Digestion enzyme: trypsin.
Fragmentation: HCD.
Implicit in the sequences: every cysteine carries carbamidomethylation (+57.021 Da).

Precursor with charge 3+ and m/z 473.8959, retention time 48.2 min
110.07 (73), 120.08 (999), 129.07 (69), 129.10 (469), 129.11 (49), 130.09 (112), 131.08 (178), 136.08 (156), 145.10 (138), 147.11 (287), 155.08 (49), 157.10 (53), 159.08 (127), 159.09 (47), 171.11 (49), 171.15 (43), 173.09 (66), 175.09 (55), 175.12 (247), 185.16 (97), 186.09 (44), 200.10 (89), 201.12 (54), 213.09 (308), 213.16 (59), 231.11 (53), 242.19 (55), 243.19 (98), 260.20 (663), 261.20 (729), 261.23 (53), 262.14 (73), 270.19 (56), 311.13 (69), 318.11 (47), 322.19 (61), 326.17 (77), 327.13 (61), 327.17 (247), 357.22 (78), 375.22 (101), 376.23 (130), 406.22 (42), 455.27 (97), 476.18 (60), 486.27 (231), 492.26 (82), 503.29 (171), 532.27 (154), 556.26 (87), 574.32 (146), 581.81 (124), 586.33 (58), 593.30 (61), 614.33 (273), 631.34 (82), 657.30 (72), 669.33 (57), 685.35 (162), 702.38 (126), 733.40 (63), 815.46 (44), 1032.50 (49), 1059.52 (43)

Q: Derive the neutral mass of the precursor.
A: 1418.666 Da, which is the difference m/z − 1.00728 multiplied by 3.

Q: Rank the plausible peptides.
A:
1. SAMADEIQAQLDK: 99%

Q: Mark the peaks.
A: y1-H2O at 129.10; y1-NH3 at 130.09; a2 at 131.08; y1 at 147.11; b2 at 159.08; y2 at 262.14; y3 at 375.22; b5 at 476.18; y4 at 503.29; y5 at 574.32; y6-NH3 at 685.35; y6 at 702.38; y7 at 815.46; y9 at 1059.52

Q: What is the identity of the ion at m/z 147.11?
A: m/z 147.11 represents y1, namely the last residue (K), charge 1+.

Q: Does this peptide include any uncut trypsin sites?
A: Missed cleavages: none.